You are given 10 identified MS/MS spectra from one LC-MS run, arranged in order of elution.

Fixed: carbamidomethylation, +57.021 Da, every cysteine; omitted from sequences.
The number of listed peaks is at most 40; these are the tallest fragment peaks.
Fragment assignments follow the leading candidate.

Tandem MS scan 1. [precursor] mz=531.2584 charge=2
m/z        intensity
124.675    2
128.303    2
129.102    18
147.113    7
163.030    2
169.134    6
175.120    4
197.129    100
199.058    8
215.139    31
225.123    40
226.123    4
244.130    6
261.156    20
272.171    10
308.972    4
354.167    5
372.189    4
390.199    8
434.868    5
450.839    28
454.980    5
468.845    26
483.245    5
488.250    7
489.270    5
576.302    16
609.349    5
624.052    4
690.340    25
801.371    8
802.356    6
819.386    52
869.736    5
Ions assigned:
| m/z | ion |
|---|---|
| 129.102 | y1-18 |
| 147.113 | y1 |
| 215.139 | a2 |
| 225.123 | b2-18 |
| 244.130 | y2-17 |
| 261.156 | y2 |
| 354.167 | b3-18 |
| 372.189 | y3-18 |
| 390.199 | y3 |
| 489.270 | y4 |
| 576.302 | y5 |
| 690.340 | y6 |
| 801.371 | b7 |
| 802.356 | y7-17 |
| 819.386 | y7 |
Best candidate: [Acetyl]-SLENSVENK - 99%
Chemical formula: C43H72N12O19 | Mass error: -1.3 ppm | Share of listed intensity explained: 52% | Bond coverage: 7 of 8 | Protein match: Signaling lymphocytic activation molecule (SLAMF1, Q13291) | Residues: 69-77 | Order not fixed by the main ion series: S1-L2

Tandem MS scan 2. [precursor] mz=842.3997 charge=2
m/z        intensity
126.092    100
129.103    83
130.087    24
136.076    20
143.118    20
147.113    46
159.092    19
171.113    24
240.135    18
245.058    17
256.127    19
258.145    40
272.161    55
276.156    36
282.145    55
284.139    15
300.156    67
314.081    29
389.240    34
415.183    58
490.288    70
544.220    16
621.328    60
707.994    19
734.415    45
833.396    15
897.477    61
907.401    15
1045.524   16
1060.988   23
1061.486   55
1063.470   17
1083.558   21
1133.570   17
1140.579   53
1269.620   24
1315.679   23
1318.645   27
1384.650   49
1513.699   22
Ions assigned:
| m/z | ion |
|---|---|
| 129.103 | y1-18 |
| 130.087 | y1-17 |
| 136.076 | Y immonium |
| 143.118 | a1 |
| 147.113 | y1 |
| 159.092 | W immonium |
| 171.113 | b1 |
| 258.145 | y2-18 |
| 272.161 | a2 |
| 276.156 | y2 |
| 282.145 | b2-18 |
| 300.156 | b2 |
| 389.240 | y3 |
| 415.183 | b3 |
| 490.288 | y4 |
| 544.220 | b4 |
| 621.328 | y5 |
| 734.415 | y6 |
| 833.396 | p-18^2 |
| 897.477 | y7 |
| 1063.470 | b8 |
| 1083.558 | y8 |
| 1140.579 | y9 |
| 1269.620 | y10 |
| 1384.650 | y11 |
| 1513.699 | y12 |
Best candidate: [Acetyl]-KEDEGWYLMTLEK - 99%
Chemical formula: C76H114N16O25S | Mass error: -0.8 ppm | Share of listed intensity explained: 72% | Bond coverage: 12 of 12 | Protein match: Signaling lymphocytic activation molecule (SLAMF1, Q13291) | Residues: 112-124 | Order not fixed by the main ion series: none

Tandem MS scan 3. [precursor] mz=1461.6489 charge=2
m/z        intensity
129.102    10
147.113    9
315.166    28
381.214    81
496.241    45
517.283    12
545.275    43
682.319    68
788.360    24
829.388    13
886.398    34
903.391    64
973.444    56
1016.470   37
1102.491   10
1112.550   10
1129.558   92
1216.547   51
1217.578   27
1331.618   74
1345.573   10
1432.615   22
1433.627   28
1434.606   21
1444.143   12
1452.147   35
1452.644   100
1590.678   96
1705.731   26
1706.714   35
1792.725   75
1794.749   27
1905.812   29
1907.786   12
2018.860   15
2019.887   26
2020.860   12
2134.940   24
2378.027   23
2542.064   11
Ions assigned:
| m/z | ion |
|---|---|
| 129.102 | y1-18 |
| 147.113 | y1 |
| 315.166 | b3 |
| 381.214 | y3 |
| 496.241 | y4 |
| 517.283 | a5 |
| 545.275 | b5 |
| 682.319 | y5 |
| 788.360 | b7 |
| 829.388 | y6 |
| 903.391 | b8 |
| 973.444 | y8 |
| 1016.470 | b9 |
| 1102.491 | y9 |
| 1129.558 | b10 |
| 1331.618 | b12 |
| 1345.573 | y11 |
| 1432.615 | y12 |
| 1433.627 | y12 13C |
| 1452.147 | p-18^2 |
| 1452.644 | p-17^2 |
| 1590.678 | y14 |
| 1792.725 | y16 |
| 1905.812 | y17 |
Best candidate: KADMVNEDLLSDGTSENESGFWDSFK picked at isotope +1 - 90%
Chemical formula: C125H185N31O48S | Share of listed intensity explained: 74% | Bond coverage: 16 of 25 | Protein match: UDP-glucose:glycoprotein glucosyltransferase 1 (UGGT1, Q9NYU2) | Residues: 1212-1237 | Order not fixed by the main ion series: K1-D3, M4-V5, N6-E7, S11-D12, G13-T14, E16-N17, S19-G20, S24-F25

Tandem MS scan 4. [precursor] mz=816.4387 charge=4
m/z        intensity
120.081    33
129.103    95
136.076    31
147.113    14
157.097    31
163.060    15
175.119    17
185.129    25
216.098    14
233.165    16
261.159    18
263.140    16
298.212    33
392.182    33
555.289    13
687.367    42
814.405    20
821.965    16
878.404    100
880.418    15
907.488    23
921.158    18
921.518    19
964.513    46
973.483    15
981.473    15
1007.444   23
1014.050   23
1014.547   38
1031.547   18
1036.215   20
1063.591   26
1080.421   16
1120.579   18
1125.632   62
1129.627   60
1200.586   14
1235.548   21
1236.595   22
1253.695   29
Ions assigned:
| m/z | ion |
|---|---|
| 120.081 | F immonium |
| 129.103 | a2 |
| 147.113 | y1 |
| 157.097 | b2 |
| 185.129 | internal AL |
| 216.098 | internal TN |
| 687.367 | y6 |
| 907.488 | y16^2 |
| 964.513 | y17^2 |
| 1014.050 | y18^2 |
| 1014.547 | y18^2 13C |
| 1036.215 | y28^3 |
| 1063.591 | y19^2 |
| 1125.632 | y10 |
Best candidate: GVTNMALAHEIVVNGDFQIKPVELPENSLK - 90%
Chemical formula: C145H236N38O45S | Mass error: +5.8 ppm | Share of listed intensity explained: 44% | Bond coverage: 8 of 29 | Protein match: T-complex protein 11-like protein 1 (TCP11L1, Q9NUJ3) | Residues: 72-101 | Order not fixed by the main ion series: G1-V2, T3-I11, G15-K20, P21-L24, P25-L29

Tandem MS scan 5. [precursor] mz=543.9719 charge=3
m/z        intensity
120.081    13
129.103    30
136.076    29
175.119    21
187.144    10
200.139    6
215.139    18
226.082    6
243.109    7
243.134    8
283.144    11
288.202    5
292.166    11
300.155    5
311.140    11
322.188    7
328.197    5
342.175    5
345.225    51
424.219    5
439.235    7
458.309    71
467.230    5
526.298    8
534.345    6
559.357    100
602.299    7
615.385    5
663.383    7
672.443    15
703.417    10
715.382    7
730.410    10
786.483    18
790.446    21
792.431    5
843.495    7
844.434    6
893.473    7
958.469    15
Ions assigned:
| m/z | ion |
|---|---|
| 120.081 | F immonium |
| 136.076 | Y immonium |
| 175.119 | y1 |
| 187.144 | internal LT-28 |
| 215.139 | internal LT |
| 243.134 | internal LE |
| 283.144 | internal FY-28 |
| 288.202 | y2 |
| 292.166 | b2 |
| 311.140 | internal FY |
| 328.197 | y3-17 |
| 345.225 | y3 |
| 439.235 | b3 |
| 458.309 | y4 |
| 559.357 | y5 |
| 602.299 | b4 |
| 672.443 | y6 |
| 715.382 | b5 |
| 786.483 | y7 |
| 958.469 | b7 |
Best candidate: YKFYLENLTLGIR - 98%
Chemical formula: C78H120N18O20 | Mass error: +0.8 ppm | Share of listed intensity explained: 72% | Bond coverage: 11 of 12 | Protein match: Signaling lymphocytic activation molecule (SLAMF1, Q13291) | Residues: 96-108 | Order not fixed by the main ion series: Y1-K2

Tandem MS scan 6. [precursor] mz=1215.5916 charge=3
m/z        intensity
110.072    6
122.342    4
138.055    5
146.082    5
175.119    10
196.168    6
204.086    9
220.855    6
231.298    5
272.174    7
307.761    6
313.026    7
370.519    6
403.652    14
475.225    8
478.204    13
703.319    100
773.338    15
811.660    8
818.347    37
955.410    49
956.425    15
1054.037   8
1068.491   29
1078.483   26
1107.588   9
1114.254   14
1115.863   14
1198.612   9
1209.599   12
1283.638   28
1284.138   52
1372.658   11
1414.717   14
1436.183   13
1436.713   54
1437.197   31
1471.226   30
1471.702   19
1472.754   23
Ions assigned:
| m/z | ion |
|---|---|
| 110.072 | H immonium |
| 175.119 | y1 |
| 272.174 | a2 |
| 475.225 | y4 |
| 478.204 | y8^2 |
| 703.319 | y6 |
| 773.338 | b6 |
| 818.347 | y7 |
| 955.410 | y8 |
| 1068.491 | y9 |
| 1078.483 | b9 |
| 1209.599 | p-17^3 |
| 1283.638 | y23^2 |
| 1284.138 | y23^2 13C |
| 1436.183 | y26^2 |
| 1471.226 | b26^2 |
Best candidate: LWSEEQPAHPLQVGAVYLGEEELLHDPMGQDR picked at isotope +1 - 90%
Chemical formula: C161H243N43O52S | Share of listed intensity explained: 59% | Bond coverage: 8 of 31 | Protein match: Thioredoxin domain-containing protein 15 (TXNDC15, Q96J42) | Residues: 42-73 | Order not fixed by the main ion series: L1-Q6, P7-H9, P10-L23, P27-M28, G29-D31

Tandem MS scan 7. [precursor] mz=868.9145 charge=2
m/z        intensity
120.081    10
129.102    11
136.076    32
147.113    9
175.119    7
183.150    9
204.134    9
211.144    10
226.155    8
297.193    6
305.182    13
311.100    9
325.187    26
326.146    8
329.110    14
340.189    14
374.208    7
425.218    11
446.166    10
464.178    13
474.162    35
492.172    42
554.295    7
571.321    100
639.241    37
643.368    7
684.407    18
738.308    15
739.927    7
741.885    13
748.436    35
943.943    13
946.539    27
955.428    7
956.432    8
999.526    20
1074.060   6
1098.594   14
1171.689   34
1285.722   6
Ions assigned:
| m/z | ion |
|---|---|
| 120.081 | F immonium |
| 129.102 | y1-18 |
| 147.113 | y1 |
| 325.187 | internal IPN |
| 326.146 | internal PNN |
| 425.218 | internal PNNV |
| 554.295 | y5-17 |
| 571.321 | y5 |
| 684.407 | y6 |
| 999.526 | y8 |
| 1098.594 | y9 |
Best candidate: [Carbamyl]-NSSCFVEWIPNNVK - 90%
Chemical formula: C76H113N21O24S | Mass error: +9.0 ppm | Share of listed intensity explained: 34% | Bond coverage: 5 of 13 | Protein match: Tubulin beta-1 chain (TUBB1, Q9H4B7) | Residues: 337-350 | Order not fixed by the main ion series: N1-F5, E7-W8, P10-V13

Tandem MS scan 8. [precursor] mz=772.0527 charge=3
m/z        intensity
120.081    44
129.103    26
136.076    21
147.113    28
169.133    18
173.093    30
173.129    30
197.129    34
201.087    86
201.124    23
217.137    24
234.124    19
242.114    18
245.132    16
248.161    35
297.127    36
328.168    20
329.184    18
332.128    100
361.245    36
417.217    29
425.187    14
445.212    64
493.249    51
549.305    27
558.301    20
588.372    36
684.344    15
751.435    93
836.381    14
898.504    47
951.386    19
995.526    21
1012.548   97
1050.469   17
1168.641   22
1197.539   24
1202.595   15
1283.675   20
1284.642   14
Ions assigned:
| m/z | ion |
|---|---|
| 120.081 | F immonium |
| 129.103 | y1-18 |
| 136.076 | Y immonium |
| 147.113 | y1 |
| 173.093 | a2 |
| 201.087 | b2 |
| 217.137 | internal MI-28 |
| 245.132 | internal MI |
| 248.161 | y2 |
| 332.128 | b3 |
| 361.245 | y3 |
| 417.217 | a4 |
| 445.212 | b4 |
| 558.301 | b5 |
| 588.372 | y5 |
| 684.344 | y12-17^2 |
| 751.435 | y6 |
| 898.504 | y7 |
| 995.526 | y8-17 |
| 1012.548 | y8 |
| 1168.641 | y10 |
| 1283.675 | y11 |
Best candidate: AEMIIEQNTDGVNFYNILTK picked at isotope +1 - 90%
Chemical formula: C102H161N25O34S | Share of listed intensity explained: 69% | Bond coverage: 13 of 19 | Protein match: Retinoid-inducible serine carboxypeptidase (SCPEP1, Q9HB40) | Residues: 256-275 | Order not fixed by the main ion series: A1-E2, E6-T9, G11-V12, N16-I17

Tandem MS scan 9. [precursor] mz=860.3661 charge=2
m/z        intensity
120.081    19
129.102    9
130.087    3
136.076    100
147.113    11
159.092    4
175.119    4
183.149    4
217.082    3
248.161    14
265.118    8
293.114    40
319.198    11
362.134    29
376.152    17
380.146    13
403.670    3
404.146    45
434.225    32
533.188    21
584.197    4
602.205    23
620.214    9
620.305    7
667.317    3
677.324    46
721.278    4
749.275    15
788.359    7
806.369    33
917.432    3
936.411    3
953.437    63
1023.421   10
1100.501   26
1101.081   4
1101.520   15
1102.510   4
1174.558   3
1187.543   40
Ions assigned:
| m/z | ion |
|---|---|
| 120.081 | F immonium |
| 129.102 | y1-18 |
| 130.087 | y1-17 |
| 136.076 | Y immonium |
| 147.113 | y1 |
| 159.092 | W immonium |
| 217.082 | internal ES |
| 248.161 | y2 |
| 265.118 | internal EY-28 |
| 293.114 | internal EY |
| 319.198 | y3 |
| 362.134 | internal YES-18 |
| 376.152 | a3 |
| 380.146 | internal YES |
| 404.146 | b3 |
| 434.225 | y4 |
| 533.188 | b4 |
| 602.205 | b5-18 |
| 620.214 | b5 |
| 620.305 | y5 |
| 677.324 | y6 |
| 749.275 | b6-18 |
| 788.359 | y7-18 |
| 806.369 | y7 |
| 936.411 | y8-17 |
| 953.437 | y8 |
| 1100.501 | y9 |
| 1187.543 | y10 |
Best candidate: [Gln->pyro-Glu]-QEYESFFEGWDATK - 99%
Chemical formula: C80H102N16O27 | Mass error: +4.4 ppm | Share of listed intensity explained: 92% | Bond coverage: 11 of 13 | Protein match: Receptor-type tyrosine-protein phosphatase U (PTPRU, Q92729) | Residues: 896-909 | Order not fixed by the main ion series: Q1-Y3

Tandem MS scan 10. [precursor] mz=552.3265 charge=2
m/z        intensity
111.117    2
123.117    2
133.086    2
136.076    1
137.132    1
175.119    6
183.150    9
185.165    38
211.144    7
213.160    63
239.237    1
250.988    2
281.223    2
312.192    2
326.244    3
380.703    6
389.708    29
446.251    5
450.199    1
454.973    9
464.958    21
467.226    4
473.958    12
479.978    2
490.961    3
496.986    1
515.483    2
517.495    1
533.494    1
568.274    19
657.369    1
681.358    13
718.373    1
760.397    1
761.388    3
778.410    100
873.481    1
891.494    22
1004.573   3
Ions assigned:
| m/z | ion |
|---|---|
| 136.076 | Y immonium |
| 175.119 | y1 |
| 183.150 | internal LP-28 |
| 185.165 | a2 |
| 211.144 | internal LP |
| 213.160 | b2 |
| 312.192 | internal PLT |
| 326.244 | b3 |
| 380.703 | y6-18^2 |
| 389.708 | y6^2 |
| 446.251 | y7^2 |
| 450.199 | y3-17 |
| 467.226 | y3 |
| 568.274 | y4 |
| 681.358 | y5 |
| 760.397 | y6-18 |
| 761.388 | y6-17 |
| 778.410 | y6 |
| 873.481 | y7-18 |
| 891.494 | y7 |
| 1004.573 | y8 |
Best candidate: VLLPLTYER - 99%
Chemical formula: C52H86N12O14 | Mass error: -0.2 ppm | Share of listed intensity explained: 84% | Bond coverage: 7 of 8 | Protein match: Signaling lymphocytic activation molecule (SLAMF1, Q13291) | Residues: 43-51 | Order not fixed by the main ion series: Y7-E8

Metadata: organism=Homo sapiens. Digestion enzyme: trypsin. Fragmentation mode: HCD.